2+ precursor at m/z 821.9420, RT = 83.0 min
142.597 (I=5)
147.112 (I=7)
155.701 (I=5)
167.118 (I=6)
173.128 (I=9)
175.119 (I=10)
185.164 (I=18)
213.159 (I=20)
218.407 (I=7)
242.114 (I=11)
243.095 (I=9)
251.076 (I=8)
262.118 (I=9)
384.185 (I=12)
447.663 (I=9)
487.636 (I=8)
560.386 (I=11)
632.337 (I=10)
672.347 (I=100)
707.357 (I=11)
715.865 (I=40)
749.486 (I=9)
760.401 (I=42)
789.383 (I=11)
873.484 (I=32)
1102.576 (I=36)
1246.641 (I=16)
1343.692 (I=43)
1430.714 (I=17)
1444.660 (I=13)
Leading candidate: LVSPGSTQIQNTIER
Chance of being right: 99%
Other contenders: none
Mods: none; Chemical formula: C69H119N21O25; Theoretical neutral mass: 1641.8686 Da; Precursor mass error: +0.5 ppm; Matched intensity: 75%; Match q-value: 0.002; Protein: Aconitate hydratase A (B9G79_05435, A0A1Z3N6I1); Position in protein: 392-406; Taxon: Bdellovibrio bacteriovorus; Order taken from the database: L1-V2, G5-S6, T7-Q8, N11-E14
Peak assignments: y12²⁺ at 672.35; y12 at 1343.69; y6 at 760.40; y13²⁺ at 715.87; y9 at 1102.58; y7 at 873.48; b2 at 213.16; a2 at 185.16; y13 at 1430.71; y11 at 1246.64; y13-NH3²⁺ at 707.36; internal-SPG at 242.11; y1 at 175.12; y5 at 632.34

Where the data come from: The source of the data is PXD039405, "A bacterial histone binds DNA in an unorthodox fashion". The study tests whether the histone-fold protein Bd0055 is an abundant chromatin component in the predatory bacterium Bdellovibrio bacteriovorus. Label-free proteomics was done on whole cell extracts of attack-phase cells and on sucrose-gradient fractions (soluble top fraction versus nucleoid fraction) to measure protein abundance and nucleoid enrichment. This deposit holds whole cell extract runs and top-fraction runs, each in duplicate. Sample details: organism: Bdellovibrio bacteriovorus; material: cells; extract: whole cell extract; method: Q Exactive, HCD, 120 min gradient. Proteolysis: trypsin. The technique used to fragment the peptides was HCD.